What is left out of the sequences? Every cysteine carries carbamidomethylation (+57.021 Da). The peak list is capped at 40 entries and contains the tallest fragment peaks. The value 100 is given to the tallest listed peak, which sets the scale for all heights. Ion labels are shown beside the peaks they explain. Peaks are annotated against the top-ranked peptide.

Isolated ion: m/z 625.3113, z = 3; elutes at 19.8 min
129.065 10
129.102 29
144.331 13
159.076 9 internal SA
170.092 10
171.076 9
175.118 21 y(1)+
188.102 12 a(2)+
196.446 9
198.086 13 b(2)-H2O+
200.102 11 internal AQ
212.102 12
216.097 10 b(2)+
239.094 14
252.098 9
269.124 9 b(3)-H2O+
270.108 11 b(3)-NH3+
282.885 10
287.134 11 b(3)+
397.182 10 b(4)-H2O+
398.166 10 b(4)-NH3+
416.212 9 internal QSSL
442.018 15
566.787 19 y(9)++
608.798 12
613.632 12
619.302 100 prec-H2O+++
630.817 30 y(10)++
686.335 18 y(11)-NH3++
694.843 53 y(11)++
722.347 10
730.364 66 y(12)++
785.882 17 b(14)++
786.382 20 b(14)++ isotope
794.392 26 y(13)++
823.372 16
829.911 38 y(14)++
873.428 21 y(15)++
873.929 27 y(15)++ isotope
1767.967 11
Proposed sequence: QSAQAQQSSLQQERER
Probability: 0.99
Chemical formula: C73H124N28O30; Error: +4.4 ppm; Share of listed intensity explained: 74%; Bond coverage: 9 of 15; Protein match: Huntingtin-interacting protein 1-related protein (HIP1R, A0A671UVC0); Location: 586-601; Species: Sparus aurata; Observed mass: 1872.912 Da; Order not fixed by the main ion series: S8-R14

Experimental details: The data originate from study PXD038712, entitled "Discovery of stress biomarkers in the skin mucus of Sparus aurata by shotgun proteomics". The sample was sourced from Sparus aurata. Recorded for this sample: material: skin mucus; treatment: repeated net-handling. Digest: trypsin. MS used: Q Exactive.